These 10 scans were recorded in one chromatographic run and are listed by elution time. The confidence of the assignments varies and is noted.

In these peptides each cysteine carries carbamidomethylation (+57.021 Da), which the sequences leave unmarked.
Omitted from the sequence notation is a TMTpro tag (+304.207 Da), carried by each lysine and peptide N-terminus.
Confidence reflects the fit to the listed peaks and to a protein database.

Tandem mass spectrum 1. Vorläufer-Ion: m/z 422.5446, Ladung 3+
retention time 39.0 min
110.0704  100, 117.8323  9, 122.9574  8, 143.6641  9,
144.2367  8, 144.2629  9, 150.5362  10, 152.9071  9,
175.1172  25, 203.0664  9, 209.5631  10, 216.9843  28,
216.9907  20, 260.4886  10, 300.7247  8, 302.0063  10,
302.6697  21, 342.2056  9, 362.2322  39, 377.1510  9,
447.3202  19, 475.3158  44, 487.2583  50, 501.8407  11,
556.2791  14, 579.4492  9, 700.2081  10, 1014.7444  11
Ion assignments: 110.0704: immonium H; 487.2583: y4; 475.3158: b2; 362.2322: b1; 175.1172: y1; 447.3202: a2; 556.2791: y5-H3PO4
Possible sequences:
1) GLHS[Phospho]PSQR, probability 99%
Modified residues: phosphorylation on S4; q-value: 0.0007; Observed mass: 1264.612 Da

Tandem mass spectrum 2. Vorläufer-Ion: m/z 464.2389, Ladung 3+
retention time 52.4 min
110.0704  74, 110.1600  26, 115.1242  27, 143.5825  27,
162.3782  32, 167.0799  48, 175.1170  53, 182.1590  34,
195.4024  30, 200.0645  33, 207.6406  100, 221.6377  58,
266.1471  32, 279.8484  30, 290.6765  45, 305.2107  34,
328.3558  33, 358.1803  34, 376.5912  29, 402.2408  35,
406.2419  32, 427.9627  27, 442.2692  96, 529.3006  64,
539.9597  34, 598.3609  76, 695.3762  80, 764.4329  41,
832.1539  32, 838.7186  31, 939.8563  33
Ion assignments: 442.2692: b1; 695.3762: b4-H3PO4; 598.3609: y5; 110.0704: immonium H; 529.3006: b2; 221.6377: b1++; 175.1170: y1; 764.4329: y7-H3PO4; 402.2408: y3; 305.2107: cleaved tag
Possible sequences:
1) HSPS[Phospho]PVLNR, probability 99%
Modified residues: phosphorylation on S4; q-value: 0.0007; Observed mass: 1389.695 Da

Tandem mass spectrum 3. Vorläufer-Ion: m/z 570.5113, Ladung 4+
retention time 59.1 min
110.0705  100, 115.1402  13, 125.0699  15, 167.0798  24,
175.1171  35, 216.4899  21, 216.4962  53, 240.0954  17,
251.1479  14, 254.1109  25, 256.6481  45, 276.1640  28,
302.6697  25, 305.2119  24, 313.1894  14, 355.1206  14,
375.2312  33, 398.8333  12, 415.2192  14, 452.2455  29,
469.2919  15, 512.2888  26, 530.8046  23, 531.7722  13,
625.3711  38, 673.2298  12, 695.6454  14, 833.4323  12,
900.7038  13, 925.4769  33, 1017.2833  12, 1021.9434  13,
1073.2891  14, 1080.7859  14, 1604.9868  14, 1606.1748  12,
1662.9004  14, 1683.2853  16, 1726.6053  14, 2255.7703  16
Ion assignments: 110.0705: immonium H; 256.6481: y4++; 625.3711: y5; 175.1171: y1; 375.2312: y3; 925.4769: y8; 452.2455: b1; 276.1640: y2; 512.2888: y4; 305.2119: cleaved tag; 251.1479: internal IH; 313.1894: y5++; 531.7722: y9++
Possible sequences:
1) M[Oxidation]STDS[Phospho]PPTHGQDIHVTR, probability 65%
2) M[Oxidation]S[Phospho]TDSPPTHGQDIHVTR, probability 15%
3) M[Oxidation]ST[Phospho]DSPPTHGQDIHVTR, probability 15%
4) M[Oxidation]STDSPPT[Phospho]HGQDIHVTR, probability 5%
The site of the modification is ambiguous.
Observed mass: 2278.016 Da

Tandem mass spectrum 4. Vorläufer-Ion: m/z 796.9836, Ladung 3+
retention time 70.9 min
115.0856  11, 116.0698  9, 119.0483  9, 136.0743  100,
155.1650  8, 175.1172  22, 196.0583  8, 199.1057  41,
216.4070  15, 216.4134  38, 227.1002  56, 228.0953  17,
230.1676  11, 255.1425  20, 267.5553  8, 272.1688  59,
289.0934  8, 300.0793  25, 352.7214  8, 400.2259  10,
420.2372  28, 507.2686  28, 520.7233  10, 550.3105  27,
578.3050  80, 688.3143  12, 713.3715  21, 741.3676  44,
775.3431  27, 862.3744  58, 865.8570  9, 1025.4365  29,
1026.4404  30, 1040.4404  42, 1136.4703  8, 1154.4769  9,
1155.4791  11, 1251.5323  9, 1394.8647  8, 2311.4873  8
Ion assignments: 136.0743: immonium Y; 578.3050: b3; 272.1688: y2; 862.3744: y7; 227.1002: internal PE; 741.3676: b4; 1040.4404: b7-H3PO4; 199.1057: internal PE-CO; 1026.4404: y8 isotope; 1025.4365: y8; 420.2372: b1; 507.2686: b2; 550.3105: a3; 775.3431: y6; 175.1172: y1; 713.3715: a4; 255.1425: y2-NH3; 688.3143: y5; 1155.4791: y9 isotope; 400.2259: y3; 1154.4769: y9; 1251.5323: y10; 1136.4703: y9-H2O; 289.0934: internal CQ
Possible sequences:
1) DSAYDS[Phospho]DPEYSSCQQPR, probability 99%
Modified residues: phosphorylation on S6; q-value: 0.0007; Observed mass: 2387.929 Da

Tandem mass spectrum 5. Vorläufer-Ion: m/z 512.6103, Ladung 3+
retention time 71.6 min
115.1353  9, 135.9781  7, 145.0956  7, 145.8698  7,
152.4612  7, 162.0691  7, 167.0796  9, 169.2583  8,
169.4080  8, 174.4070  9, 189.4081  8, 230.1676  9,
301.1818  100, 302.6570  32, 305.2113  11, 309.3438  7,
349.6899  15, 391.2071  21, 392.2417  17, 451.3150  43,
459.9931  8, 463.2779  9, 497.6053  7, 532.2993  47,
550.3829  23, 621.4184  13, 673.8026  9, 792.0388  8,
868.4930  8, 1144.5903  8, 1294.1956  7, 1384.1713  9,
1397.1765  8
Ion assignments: 532.2993: b3-H3PO4; 451.3150: y1; 550.3829: y2; 392.2417: b1; 621.4184: y3; 305.2113: cleaved tag; 463.2779: b2; 1144.5903: y8
Possible sequences:
1) SAS[Phospho]PSTAVK, probability 95%
Modified residues: phosphorylation on S3; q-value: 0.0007; Observed mass: 1534.809 Da

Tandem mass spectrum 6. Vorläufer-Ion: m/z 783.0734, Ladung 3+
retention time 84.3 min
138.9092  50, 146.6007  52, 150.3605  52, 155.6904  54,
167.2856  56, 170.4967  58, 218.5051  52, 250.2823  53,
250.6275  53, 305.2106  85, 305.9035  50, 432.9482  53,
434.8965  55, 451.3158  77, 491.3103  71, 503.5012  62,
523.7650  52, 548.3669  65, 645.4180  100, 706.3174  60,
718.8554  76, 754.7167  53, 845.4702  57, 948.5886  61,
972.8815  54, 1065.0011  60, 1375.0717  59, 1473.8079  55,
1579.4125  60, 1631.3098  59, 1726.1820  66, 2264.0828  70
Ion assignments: 645.4180: y3; 451.3158: y1; 491.3103: b2; 548.3669: y2
Possible sequences:
1) VSPQQPGPS[Phospho]GSAPQPPK, probability 40%
2) VSPQQPGPSGS[Phospho]APQPPK, probability 30%
3) VS[Phospho]PQQPGPSGSAPQPPK, probability 15%
The site of the modification is ambiguous.
Observed mass: 2346.198 Da

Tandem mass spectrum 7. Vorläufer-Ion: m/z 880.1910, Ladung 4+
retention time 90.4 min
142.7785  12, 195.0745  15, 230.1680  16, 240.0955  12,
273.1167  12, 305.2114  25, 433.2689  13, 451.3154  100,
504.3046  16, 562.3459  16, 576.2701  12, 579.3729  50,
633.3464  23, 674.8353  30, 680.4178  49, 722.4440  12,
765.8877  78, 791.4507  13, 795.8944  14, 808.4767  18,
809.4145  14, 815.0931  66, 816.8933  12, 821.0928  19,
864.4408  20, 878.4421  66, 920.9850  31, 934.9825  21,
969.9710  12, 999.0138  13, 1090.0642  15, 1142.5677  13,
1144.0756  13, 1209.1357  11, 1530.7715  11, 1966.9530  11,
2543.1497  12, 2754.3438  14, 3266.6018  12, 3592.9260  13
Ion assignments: 451.3154: y1; 765.8877: b11-H3PO4++; 878.4421: b13-H3PO4++; 579.3729: y2; 680.4178: y3; 674.8353: b9++; 305.2114: cleaved tag; 633.3464: b3; 934.9825: b14-H3PO4++; 808.4767: y4; 504.3046: b2; 562.3459: y2-NH3; 791.4507: y4-NH3; 999.0138: b15-H3PO4++; 433.2689: b1; 273.1167: internal SGQ; 1966.9530: b14; 1530.7715: b11-H3PO4
Possible sequences:
1) QAESQSQERIS[Phospho]PQIQLSGQTEQTQK, probability 90%
2) QAES[Phospho]QSQERISPQIQLSGQTEQTQK, probability 5%
The site of the modification is ambiguous.
Modified residues: phosphorylation on S11; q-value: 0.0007; Observed mass: 3516.735 Da

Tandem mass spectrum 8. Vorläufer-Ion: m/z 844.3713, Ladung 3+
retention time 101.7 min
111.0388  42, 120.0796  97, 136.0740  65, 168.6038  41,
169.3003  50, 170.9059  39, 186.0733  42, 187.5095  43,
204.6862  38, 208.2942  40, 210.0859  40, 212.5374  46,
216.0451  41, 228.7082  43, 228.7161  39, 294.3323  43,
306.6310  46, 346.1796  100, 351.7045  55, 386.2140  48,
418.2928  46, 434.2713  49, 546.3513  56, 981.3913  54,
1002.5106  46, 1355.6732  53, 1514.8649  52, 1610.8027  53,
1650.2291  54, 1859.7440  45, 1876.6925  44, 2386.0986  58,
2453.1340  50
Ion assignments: 346.1796: y4; 120.0796: immonium F; 136.0740: immonium Y; 546.3513: b2; 418.2928: b1
Possible sequences:
1) LQSS[Phospho]SASYGGGFGGGSCQLGGGR, probability 15%
2) LQS[Phospho]SSASYGGGFGGGSCQLGGGR, probability 15%
3) LQSSSASY[Phospho]GGGFGGGSCQLGGGR, probability 10%
4) LQSSS[Phospho]ASYGGGFGGGSCQLGGGR, probability 10%
The site of the modification is ambiguous.
Observed mass: 2530.092 Da

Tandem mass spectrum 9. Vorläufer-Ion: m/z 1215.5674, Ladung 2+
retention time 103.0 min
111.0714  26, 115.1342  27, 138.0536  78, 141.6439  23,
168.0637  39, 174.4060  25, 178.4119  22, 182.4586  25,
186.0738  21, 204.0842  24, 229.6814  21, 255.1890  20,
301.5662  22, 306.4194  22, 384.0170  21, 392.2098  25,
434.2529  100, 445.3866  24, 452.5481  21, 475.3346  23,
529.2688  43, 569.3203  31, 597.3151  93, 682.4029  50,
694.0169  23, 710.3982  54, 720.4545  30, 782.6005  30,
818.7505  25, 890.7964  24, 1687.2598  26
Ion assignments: 434.2529: b1; 597.3151: b2; 710.3982: b3; 682.4029: a3; 529.2688: y5-H3PO4; 569.3203: a2
Possible sequences:
1) EYIPGQPPLSQSSDSS[Phospho]PTR, probability 30%
2) EYIPGQPPLSQSSDS[Phospho]SPTR, probability 15%
3) EYIPGQPPLSQSSDSSPT[Phospho]R, probability 10%
The site of the modification is ambiguous.
Observed mass: 2429.120 Da

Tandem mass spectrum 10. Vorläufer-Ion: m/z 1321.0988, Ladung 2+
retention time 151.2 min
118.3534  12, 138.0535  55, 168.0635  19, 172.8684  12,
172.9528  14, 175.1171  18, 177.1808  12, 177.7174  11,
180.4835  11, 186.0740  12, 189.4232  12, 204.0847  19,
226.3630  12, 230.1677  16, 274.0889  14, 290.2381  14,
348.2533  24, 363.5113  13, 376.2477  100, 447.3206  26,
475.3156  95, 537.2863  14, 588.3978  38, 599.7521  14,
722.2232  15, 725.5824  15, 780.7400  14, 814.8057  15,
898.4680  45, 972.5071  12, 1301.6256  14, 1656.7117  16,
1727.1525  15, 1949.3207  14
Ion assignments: 376.2477: b1; 475.3156: b2; 898.4680: y7; 588.3978: b3; 447.3206: a2; 348.2533: a1; 175.1171: y1; 1656.7117: y14-H3PO4
Possible sequences:
1) AVISPDGECS[Phospho]IDDLSFYVNR, probability 65%
2) AVIS[Phospho]PDGECSIDDLSFYVNR, probability 25%
The site of the modification is ambiguous.
Observed mass: 2640.183 Da

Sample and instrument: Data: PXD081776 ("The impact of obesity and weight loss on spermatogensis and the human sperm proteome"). The sample was taken from Homo sapiens. Obese participants were followed before and 3 and 6 months after bariatric surgery, and compared with normal-weight controls. Sperm and seminal fluid proteomes and phosphoproteomes were measured with TMT labelling. Proteins were subjected to digestion with trypsin. Fragmentation: HCD; instrument: Q Exactive.